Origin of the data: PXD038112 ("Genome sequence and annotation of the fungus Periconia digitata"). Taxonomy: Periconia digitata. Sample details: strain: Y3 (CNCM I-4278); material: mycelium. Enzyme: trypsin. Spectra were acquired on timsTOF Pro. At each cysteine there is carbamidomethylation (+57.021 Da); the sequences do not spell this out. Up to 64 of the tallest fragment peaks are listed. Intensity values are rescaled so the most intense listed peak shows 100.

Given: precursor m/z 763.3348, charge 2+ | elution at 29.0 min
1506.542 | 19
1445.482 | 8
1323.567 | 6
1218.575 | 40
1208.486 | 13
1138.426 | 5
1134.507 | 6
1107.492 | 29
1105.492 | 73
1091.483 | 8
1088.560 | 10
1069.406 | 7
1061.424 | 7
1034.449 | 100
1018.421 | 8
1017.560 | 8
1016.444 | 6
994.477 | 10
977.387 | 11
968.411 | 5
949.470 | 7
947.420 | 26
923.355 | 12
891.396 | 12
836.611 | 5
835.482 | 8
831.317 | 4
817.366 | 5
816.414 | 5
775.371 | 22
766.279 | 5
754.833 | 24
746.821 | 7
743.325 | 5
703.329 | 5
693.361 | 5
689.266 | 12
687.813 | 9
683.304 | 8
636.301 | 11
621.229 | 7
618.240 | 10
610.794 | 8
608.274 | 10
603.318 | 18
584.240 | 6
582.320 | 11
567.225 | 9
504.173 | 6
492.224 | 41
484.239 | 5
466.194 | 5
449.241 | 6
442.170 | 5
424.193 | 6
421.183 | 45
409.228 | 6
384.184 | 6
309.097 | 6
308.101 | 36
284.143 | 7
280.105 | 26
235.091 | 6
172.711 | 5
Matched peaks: 603.318: y5; 775.371: y7 +GD; 947.420: y9 +GD; 1034.449: y10 +S; 1105.492: y11 +A; 1218.575: y12 +L; 308.101: b2 +CF; 421.183: b3 +L; 492.224: b4 +A; 923.355: b9; 1208.486: b11 +WV; 1016.444: y10-H2O; 754.833: prec-NH3²⁺
Peptide call: CFLASGDGDWVNGK
Conf.: confident
Modifications: only the fixed ones
Elemental formula: C66H96N18O22S
Theoretical neutral mass: 1524.6667 Da
Mass error: -7.7 ppm
Cleavages seen: 7 of 13
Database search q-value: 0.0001
Observed mass: 1524.655 Da
Peptide ends: one end was not made by the enzyme
Order taken from the database: C1-F2, G6-D7, G8-D9, W10-V11, N12-K14